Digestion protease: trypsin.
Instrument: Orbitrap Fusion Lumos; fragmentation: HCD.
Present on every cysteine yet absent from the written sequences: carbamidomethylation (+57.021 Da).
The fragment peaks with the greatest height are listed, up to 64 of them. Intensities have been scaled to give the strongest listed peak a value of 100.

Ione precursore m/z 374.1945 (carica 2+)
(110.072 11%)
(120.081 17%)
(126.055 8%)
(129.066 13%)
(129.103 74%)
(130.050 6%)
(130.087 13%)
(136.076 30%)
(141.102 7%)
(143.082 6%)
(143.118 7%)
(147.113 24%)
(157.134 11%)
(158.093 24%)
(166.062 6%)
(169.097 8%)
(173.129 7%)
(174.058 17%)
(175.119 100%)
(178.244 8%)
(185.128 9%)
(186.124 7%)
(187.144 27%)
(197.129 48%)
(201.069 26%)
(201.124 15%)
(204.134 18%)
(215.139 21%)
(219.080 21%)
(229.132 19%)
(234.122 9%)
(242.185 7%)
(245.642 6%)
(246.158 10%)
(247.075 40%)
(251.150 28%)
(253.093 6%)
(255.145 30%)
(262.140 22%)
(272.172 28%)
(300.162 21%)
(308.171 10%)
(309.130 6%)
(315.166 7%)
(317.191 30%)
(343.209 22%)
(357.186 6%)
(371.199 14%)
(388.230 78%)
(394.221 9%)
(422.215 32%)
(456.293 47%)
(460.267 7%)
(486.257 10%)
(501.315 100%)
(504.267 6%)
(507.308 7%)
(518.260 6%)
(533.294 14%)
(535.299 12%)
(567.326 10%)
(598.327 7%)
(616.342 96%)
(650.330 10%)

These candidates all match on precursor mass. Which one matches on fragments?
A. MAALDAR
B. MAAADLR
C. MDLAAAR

Option C, MDLAAAR.

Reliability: confident, 99%
Peak labels: AA internal (143.082), LA-CO internal (157.134), y1-NH3 (158.093), y1 (175.119), LA internal (185.128), a2 (219.080), y2-NH3 (229.132), y2 (246.158), b2 (247.075), y3 (317.191), y4 (388.230), y5 (501.315), y6-H2O (598.327), y6 (616.342)
Apparently also in the isolation window: LHGNIELAPR (3+, m/z 373.88): b2 (251.150), y2 (272.172), b3 (308.171), y3 (343.209), b4 (422.215), y4 (456.293), b5 (535.299)